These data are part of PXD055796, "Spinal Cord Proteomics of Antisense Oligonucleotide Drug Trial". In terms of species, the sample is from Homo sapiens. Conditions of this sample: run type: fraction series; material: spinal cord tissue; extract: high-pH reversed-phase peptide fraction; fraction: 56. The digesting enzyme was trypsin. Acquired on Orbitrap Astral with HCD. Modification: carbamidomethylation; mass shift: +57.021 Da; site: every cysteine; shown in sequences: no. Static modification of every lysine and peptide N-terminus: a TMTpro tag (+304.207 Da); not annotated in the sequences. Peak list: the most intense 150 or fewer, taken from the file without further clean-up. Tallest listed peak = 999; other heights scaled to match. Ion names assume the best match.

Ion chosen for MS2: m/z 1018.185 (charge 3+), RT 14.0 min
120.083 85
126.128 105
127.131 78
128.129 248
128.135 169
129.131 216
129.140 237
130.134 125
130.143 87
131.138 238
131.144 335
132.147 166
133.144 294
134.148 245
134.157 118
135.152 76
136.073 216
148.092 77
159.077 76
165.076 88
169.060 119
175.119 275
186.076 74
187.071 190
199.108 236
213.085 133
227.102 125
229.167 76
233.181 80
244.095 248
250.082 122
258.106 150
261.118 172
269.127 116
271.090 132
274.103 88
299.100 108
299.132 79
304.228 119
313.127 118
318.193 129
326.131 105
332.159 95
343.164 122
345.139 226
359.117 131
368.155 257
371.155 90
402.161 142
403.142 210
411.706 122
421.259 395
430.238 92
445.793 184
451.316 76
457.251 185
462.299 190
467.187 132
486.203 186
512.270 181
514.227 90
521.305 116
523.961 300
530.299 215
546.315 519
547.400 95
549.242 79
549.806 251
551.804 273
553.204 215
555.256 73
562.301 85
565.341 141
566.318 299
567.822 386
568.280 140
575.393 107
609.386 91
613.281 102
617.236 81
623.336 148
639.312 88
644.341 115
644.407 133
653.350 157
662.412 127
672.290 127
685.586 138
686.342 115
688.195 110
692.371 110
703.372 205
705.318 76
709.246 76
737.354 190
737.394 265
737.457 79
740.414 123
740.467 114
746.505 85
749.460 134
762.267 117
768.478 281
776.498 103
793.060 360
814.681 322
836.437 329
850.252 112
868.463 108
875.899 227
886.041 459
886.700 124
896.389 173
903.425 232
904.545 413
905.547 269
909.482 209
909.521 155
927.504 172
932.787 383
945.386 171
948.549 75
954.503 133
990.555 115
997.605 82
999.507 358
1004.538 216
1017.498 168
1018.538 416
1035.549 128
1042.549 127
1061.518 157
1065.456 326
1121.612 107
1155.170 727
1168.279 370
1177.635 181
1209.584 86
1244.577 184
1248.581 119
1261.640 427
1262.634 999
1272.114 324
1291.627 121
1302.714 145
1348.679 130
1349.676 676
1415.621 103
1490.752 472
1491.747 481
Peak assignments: y1 at 175.119 | y9 at 1035.549 | y11 at 1261.640 | y12 at 1348.679 | y14 at 1490.752 | b1 at 462.299 | b2 at 575.393 | b3 at 662.412 | b5 at 904.545 | b8 at 1177.635 | b10 2+ at 653.350 | b12 at 1491.747 | y14-NH3 2+ at 737.354 | b3-H2O at 644.407 | b7-H2O 2+ at 551.804 | b10-H2O 2+ at 644.341 | imm(F) at 120.083 | reporter ion at 126.128 | reporter ion at 127.131 | reporter ion at 128.129 | reporter ion at 128.135 | reporter ion at 129.131 | reporter ion at 129.140 | reporter ion at 130.134 | reporter ion at 130.143 | reporter ion at 131.138 | reporter ion at 131.144 | reporter ion at 132.147 | reporter ion at 133.144 | reporter ion at 134.148 | reporter ion at 134.157 | reporter ion at 135.152 | b5 iso1 at 905.547
Possible peptides:
1) R(+0.98)LSLESEGAGEGAAASPELSALEEAFR [0.40]
Neutral mass: 3051.533 Da